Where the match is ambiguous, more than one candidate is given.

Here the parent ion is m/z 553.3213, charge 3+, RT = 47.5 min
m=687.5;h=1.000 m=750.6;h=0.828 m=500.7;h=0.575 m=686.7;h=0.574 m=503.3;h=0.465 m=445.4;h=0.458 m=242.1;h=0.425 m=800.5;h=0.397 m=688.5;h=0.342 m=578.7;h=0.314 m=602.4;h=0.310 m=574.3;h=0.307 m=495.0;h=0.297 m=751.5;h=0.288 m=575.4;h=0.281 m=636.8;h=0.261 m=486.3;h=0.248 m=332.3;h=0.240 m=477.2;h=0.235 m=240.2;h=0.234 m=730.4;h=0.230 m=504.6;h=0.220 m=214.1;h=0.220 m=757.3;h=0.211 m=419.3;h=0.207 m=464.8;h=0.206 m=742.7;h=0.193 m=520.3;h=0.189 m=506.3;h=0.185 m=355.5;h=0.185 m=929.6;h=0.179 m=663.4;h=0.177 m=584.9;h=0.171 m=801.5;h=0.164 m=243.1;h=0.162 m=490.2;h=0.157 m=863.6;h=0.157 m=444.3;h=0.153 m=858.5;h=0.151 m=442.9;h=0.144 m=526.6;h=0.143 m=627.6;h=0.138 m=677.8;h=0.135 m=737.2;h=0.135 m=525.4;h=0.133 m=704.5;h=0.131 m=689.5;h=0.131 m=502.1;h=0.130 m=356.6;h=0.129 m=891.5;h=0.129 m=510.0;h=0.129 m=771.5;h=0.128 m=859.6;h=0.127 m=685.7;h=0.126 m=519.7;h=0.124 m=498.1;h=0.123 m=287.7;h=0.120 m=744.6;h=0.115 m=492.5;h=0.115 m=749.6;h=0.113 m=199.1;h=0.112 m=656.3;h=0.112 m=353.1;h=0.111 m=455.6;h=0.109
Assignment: SAKTDVQKLLEIGQK (prob. 99%)
Molecular formula: C72H128N20O24
Theoretical neutral mass: 1656.9410 Da
Bond coverage: 10 of 14
From protein: Leucine zipper protein 2 (LUZP2, A0A8D0WZU1)
Taxon: Sus scrofa
Order not shown by the fragments: S1-A2, T4-D5, G13-K15
Annotated peaks: 332.3: y3; 445.4: y4; 464.8: y8++; 486.3: b9++ or b5-NH3; 500.7: y13+++; 503.3: b5; 574.3: y5; 578.7: y10++; 602.4: b6; 686.7: y12++; 687.5: y6; 688.5: y6 iso1; 730.4: b7; 750.6: y13++; 800.5: y7; 801.5: y7 iso1; 858.5: b8

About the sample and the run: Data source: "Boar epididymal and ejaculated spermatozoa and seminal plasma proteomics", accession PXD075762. Source organism: Sus scrofa domesticus. Conditions of this sample: strain: Pietrain; material: epididymal spermatozoa; health: mature fertile; fraction: gel band 15; extract: SDS extraction, SDS-PAGE in-gel tryptic digest. The protease here was trypsin. Precursors were fragmented using CID; instrument: LTQ Orbitrap Velos. Fragment tolerance: 0.5 m/z.